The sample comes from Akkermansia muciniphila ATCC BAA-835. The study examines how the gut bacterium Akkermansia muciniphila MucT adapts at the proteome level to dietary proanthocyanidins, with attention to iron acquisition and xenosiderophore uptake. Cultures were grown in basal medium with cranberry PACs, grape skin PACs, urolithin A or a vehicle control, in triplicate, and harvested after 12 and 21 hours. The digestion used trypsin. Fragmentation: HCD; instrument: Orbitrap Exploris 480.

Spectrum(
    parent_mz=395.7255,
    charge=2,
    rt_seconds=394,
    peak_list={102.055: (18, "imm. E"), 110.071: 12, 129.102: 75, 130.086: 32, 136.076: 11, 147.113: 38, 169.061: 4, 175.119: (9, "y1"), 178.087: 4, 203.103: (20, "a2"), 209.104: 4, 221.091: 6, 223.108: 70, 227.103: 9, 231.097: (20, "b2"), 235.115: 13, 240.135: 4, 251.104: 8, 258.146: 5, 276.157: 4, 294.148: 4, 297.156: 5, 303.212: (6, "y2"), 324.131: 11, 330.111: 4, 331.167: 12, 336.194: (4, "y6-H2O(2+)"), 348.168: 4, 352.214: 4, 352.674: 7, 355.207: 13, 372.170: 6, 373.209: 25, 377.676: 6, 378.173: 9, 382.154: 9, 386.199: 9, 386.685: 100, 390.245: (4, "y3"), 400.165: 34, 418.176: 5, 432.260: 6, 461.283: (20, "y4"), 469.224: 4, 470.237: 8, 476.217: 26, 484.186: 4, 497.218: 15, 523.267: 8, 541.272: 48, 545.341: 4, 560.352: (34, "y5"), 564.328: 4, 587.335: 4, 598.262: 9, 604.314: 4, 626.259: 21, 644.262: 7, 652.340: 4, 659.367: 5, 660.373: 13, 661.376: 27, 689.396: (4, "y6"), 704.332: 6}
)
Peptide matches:
- TEVASKR (90%)
Mods: none; Elemental formula: C32H59N11O12; Calculated monoisotopic mass: 789.4345 Da; Explained intensity: 15%; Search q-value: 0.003; Protein: Uncharacterized protein (Amuc_1230, B2URH0); Position in protein: 155-161; Species: Akkermansia muciniphila; Peptide ends: one end was not made by the enzyme; Residues whose order the peaks leave open: none